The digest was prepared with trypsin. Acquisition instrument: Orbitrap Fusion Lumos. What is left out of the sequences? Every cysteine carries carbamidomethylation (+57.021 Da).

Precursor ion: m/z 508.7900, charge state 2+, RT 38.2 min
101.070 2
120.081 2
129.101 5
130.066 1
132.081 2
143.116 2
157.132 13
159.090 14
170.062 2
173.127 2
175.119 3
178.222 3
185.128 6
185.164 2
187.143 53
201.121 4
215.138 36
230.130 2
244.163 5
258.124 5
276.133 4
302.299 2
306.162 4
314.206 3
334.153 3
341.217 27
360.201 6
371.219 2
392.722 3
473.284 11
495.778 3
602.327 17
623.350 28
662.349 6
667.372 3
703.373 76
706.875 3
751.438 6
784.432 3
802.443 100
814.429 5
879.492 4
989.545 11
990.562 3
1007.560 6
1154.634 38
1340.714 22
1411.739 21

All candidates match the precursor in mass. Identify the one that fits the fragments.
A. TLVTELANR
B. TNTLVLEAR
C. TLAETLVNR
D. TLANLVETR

A fits best.

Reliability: 99%
Assignments:
175.119,y1
187.143,a2
215.138,b2
314.206,b3
360.201,y3
392.722,y7-H2O^2
473.284,y4
602.327,y5
703.373,y6
784.432,y7-H2O
802.443,y7
Likely co-fragmented peptide: LAWFQQKPGQPPK, charge 3, m/z 508.95; its peaks: b2 185.128, y3 341.217, y6 623.350, y9 1007.560, y10 1154.634, y11 1340.714